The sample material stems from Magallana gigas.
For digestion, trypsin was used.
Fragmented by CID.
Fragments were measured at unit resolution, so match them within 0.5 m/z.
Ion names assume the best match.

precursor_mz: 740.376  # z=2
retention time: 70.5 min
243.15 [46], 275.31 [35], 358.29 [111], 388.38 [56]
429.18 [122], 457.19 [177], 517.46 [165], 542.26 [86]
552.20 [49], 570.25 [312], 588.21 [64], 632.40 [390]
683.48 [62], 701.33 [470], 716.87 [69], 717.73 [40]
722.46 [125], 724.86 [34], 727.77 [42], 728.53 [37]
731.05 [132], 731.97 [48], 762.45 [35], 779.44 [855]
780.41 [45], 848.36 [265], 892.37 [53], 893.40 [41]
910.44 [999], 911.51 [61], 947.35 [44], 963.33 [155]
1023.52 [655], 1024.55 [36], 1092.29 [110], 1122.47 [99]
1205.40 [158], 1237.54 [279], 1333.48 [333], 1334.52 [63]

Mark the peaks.
y2+ 275.31 | y3+ 388.38 | y4+ 517.46 | y5+ 632.40 | y6+ 779.44 | y7+ 910.44 | y8+ 1023.52 | y9+ 1122.47 | y10+ 1237.54 | b2+ 243.15 | b3+ 358.29 | b4+ 457.19 | b5+ 570.25 | b6+ 701.33 | b7+ 848.36 | b8+ 963.33 | b9+ 1092.29 | b10+ 1205.40 | b11+ 1333.48 | y6-NH3+ 762.45 | y7-H2O+ 892.37 | b5-H2O+ 552.20 | b6-H2O+ 683.48 | a4+ 429.18 | a5+ 542.26 | precursor-H2O++ 731.05 | y6+ M+1 780.41 | y7+ M+1 911.51 | y8+ M+1 1024.55 | b11+ M+1 1334.52

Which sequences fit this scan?
IEDVLMFDELQK
Probability: 99%
Runners-up: none

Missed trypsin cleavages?
Count: 0.